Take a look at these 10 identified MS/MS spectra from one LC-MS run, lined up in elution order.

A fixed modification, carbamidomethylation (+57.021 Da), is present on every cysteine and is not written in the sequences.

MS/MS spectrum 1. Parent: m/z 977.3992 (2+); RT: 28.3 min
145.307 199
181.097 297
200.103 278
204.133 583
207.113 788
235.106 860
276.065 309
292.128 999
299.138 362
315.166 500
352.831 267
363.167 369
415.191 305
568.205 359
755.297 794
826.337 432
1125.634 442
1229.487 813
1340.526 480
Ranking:
1. AYYQAQGGDSSACDFEGK: good
PTMs: only the fixed ones
Protein match: 1,3-beta-glucanosyltransferase (MMYC01_206132, A0A175W1J3)
Marked peaks: 200.103 is internal QA; 204.133 is y2; 207.113 is a2; 235.106 is b2; 276.065 is internal CD; 292.128 is internal YQ; 315.166 is y3-H2O; 363.167 is internal YQA; 755.297 is y6; 826.337 is y7

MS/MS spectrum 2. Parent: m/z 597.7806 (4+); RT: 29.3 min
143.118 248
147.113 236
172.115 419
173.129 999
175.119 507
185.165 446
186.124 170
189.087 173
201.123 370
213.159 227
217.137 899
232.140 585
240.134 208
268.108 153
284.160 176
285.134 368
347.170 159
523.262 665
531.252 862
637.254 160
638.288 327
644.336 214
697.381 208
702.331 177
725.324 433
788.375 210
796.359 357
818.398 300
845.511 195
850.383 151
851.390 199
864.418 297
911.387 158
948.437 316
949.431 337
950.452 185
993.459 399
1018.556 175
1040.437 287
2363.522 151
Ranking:
1. GLFHPEHMITGKEDASN(+0.98)NYAR: good
PTMs: deamidation on N17
Protein match: Tubulin alpha chain (MMYC01_202295, A0A175W8P0)
Marked peaks: 143.118 is a2; 175.119 is y1; 523.262 is y4; 638.288 is y5; 725.324 is y6; 788.375 is b14-NH3^2; 796.359 is y7; 818.398 is b7; 911.387 is y8; 949.431 is b8; 1040.437 is y9

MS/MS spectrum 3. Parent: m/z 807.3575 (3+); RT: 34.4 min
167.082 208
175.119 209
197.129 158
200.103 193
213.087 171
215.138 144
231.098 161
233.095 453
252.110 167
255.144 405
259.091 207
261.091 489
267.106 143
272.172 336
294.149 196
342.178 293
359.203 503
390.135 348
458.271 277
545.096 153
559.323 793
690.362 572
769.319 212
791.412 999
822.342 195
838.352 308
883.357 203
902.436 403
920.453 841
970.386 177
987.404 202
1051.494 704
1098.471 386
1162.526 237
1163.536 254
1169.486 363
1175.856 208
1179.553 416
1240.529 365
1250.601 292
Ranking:
1. MEEIEHNSQAAQMETMTVSPR as its M+1 isotope: good
PTMs: none
Protein match: ATP-dependent RNA helicase DDX42 (MMYC01_200648, A0A175WGF8)
Marked peaks: 175.119 is y1; 200.103 is internal QA; 213.087 is internal ET-H2O; 231.098 is internal ET; 233.095 is a2; 252.110 is internal HN; 255.144 is y2-NH3; 259.091 is internal EE; 261.091 is b2; 272.172 is y2; 342.178 is y3-NH3; 359.203 is y3; 390.135 is b3; 458.271 is y4; 559.323 is y5; 690.362 is y6; 769.319 is b6; 791.412 is y7; 883.357 is b7; 902.436 is y8-H2O; 920.453 is y8; 970.386 is b8; 1051.494 is y9; 1098.471 is b9; 1162.526 is y10-NH3; 1163.536 is y10-NH3+i; 1169.486 is b10; 1179.553 is y10; 1240.529 is b11; 1250.601 is y11

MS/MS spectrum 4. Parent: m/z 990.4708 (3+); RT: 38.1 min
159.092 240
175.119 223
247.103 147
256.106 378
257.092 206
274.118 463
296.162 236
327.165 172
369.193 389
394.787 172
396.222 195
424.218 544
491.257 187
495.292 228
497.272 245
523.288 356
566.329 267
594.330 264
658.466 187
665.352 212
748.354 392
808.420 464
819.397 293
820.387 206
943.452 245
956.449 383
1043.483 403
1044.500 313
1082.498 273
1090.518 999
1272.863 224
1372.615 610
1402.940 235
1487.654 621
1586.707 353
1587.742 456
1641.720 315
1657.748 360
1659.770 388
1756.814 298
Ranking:
1. WSIENSAPPTGAVAVDNNTSHAQEQSTR as its M+2 isotope: good
PTMs: none
Protein match: Nucleotide exchange factor Fes1 domain-containing protein (MMYC01_205365, A0A175W1Z0)
Marked peaks: 159.092 is Imm-W; 175.119 is y1; 256.106 is b2-H2O; 274.118 is b2; 296.162 is internal PPT; 327.165 is internal PTGA; 369.193 is b3-H2O; 424.218 is internal PPTGA; 491.257 is y4; 497.272 is internal PTGAVA; 523.288 is internal PPTGAV; 748.354 is y6; 819.397 is y7; 956.449 is y8; 1043.483 is y9; 1090.518 is y21^2; 1372.615 is y12; 1487.654 is y13; 1586.707 is y14; 1657.748 is y15; 1756.814 is y16

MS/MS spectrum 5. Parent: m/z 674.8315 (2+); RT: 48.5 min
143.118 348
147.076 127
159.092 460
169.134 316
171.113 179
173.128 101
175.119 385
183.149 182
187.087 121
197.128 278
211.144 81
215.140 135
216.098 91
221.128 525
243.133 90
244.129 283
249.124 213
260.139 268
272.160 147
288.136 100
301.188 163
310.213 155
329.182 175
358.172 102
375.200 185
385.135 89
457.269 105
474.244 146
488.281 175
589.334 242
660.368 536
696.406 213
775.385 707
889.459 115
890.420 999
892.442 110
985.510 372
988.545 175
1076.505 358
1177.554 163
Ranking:
1. GLTWDDATIAER as its M+1 isotope: firm
PTMs: none
Protein match: ADP-ribosylation factor GTPase-activating protein GCS1 (MMYC01_200136, A0A150ASP5)
Marked peaks: 143.118 is a2; 159.092 is Imm-W; 171.113 is b2; 175.119 is y1; 197.128 is internal LT-H2O; 215.140 is internal LT; 260.139 is internal TW-CO; 272.160 is b3; 288.136 is internal TW; 358.172 is y3-NH3; 375.200 is y3; 488.281 is y4; 589.334 is y5; 660.368 is y6; 775.385 is y7; 890.420 is y8; 1076.505 is y9; 1177.554 is y10

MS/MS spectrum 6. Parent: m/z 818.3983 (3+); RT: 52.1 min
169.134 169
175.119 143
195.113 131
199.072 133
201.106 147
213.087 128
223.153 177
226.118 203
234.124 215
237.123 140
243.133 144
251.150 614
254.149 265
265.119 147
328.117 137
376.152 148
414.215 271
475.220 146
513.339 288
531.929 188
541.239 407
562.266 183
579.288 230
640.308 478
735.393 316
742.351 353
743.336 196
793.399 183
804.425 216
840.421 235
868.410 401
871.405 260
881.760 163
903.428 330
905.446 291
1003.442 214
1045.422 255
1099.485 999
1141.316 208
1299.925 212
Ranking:
1. LHYLDDNKEIIPMEYPYGSR: good
PTMs: none
Protein match: Glucose-6-phosphate 1-dehydrogenase (MMYC01_200563, A0A175WGN5)
Marked peaks: 175.119 is y1; 223.153 is a2; 251.150 is b2; 414.215 is b3; 541.239 is y9-H2O^2; 562.266 is y5-NH3; 579.288 is y5; 742.351 is y6; 1099.485 is y9

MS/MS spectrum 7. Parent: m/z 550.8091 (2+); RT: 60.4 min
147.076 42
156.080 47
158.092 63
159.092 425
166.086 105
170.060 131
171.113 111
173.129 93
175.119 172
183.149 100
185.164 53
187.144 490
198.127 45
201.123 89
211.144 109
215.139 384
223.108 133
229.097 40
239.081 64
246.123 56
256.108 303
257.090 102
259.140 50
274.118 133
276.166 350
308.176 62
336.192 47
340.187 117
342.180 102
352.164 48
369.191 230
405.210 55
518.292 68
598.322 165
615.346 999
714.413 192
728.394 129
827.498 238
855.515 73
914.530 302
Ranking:
1. WSLVPLETR: firm
PTMs: none
Protein match: Large ribosomal subunit protein uL15 (MMYC01_209141, A0A175VR53)
Marked peaks: 158.092 is y1-NH3; 159.092 is Imm-W; 173.129 is internal SL-CO; 175.119 is y1; 183.149 is internal PL-CO; 201.123 is internal SL; 211.144 is internal PL; 246.123 is a2; 256.108 is b2-H2O; 259.140 is y2-NH3; 274.118 is b2; 276.166 is y2; 308.176 is y5^2; 340.187 is internal PLE; 369.191 is b3-H2O; 405.210 is y3; 518.292 is y4; 598.322 is y5-NH3; 615.346 is y5; 714.413 is y6; 827.498 is y7; 914.530 is y8

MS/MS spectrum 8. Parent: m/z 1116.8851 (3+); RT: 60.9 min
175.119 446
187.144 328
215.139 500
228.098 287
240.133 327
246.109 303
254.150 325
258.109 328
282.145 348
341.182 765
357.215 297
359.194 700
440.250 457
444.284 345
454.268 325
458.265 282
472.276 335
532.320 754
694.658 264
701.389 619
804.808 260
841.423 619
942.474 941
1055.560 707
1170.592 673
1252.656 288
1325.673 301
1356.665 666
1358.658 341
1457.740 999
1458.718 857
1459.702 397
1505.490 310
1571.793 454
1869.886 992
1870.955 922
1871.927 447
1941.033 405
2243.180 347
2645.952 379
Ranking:
1. ITGSIVFEQESESAPTTITWDITGHDASAKR as its M+1 isotope: good
PTMs: none
Protein match: Superoxide dismutase [Cu-Zn] (MMYC01_207655, A0A175VVE0)
Marked peaks: 175.119 is y1; 187.144 is a2; 215.139 is b2; 228.098 is internal TGS-H2O; 246.109 is internal TGS; 254.150 is b3-H2O; 258.109 is internal EQ; 341.182 is b4-H2O; 357.215 is internal GSIV; 359.194 is b4; 444.284 is a5; 454.268 is b5-H2O; 472.276 is b5; 532.320 is y5; 841.423 is y8; 942.474 is y9; 1055.560 is y10; 1170.592 is y11; 1356.665 is y12

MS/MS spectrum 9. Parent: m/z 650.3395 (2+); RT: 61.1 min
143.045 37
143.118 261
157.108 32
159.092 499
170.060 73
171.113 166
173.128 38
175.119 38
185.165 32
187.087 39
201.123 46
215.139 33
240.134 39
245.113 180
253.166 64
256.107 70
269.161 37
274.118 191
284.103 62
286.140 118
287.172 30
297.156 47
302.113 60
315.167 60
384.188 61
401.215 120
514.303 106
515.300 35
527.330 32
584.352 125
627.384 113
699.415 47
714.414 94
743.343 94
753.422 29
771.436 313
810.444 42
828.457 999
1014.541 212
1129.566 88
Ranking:
1. GLDWGGSLIRPE: firm
PTMs: none
Protein match: Glutamate dehydrogenase (MMYC01_205744, A0A175W1X3)
Marked peaks: 143.118 is a2; 159.092 is Imm-W; 171.113 is b2; 173.128 is internal SL-CO; 201.123 is internal SL; 245.113 is y2; 274.118 is internal DW-CO; 286.140 is b3; 302.113 is internal DW; 315.167 is internal GGSL; 384.188 is y3-NH3; 401.215 is y3; 514.303 is y4; 627.384 is y5; 714.414 is y6; 753.422 is y7-H2O; 771.436 is y7; 810.444 is y8-H2O; 828.457 is y8; 1014.541 is y9; 1129.566 is y10

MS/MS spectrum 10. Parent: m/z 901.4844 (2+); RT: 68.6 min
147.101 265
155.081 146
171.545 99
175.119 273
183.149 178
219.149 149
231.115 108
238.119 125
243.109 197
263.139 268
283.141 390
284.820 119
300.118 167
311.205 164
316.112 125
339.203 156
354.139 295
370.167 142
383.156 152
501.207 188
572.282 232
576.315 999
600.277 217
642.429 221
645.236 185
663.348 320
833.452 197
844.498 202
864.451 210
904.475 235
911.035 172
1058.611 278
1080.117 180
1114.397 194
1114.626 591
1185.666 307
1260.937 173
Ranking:
1. GAAGNFVAPIAGLSPNAFK: good
PTMs: none
Protein match: 2,4-dienoyl-CoA reductase [(3E)-enoyl-CoA-producing] (MMYC01_202210, A0A175WDL3)
Marked peaks: 243.109 is internal AGN; 283.141 is internal PNA; 339.203 is internal PIAG; 354.139 is b5-NH3; 501.207 is b6-NH3; 576.315 is y5; 600.277 is b7-NH3; 663.348 is y6; 833.452 is y8; 1114.626 is y11; 1185.666 is y12

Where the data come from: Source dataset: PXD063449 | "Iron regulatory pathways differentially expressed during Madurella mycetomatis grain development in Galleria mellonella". The sample originates from Madurella mycetomatis. Digestion of the proteins employed trypsin. The instrument was Q Exactive, and the fragmentation method was HCD.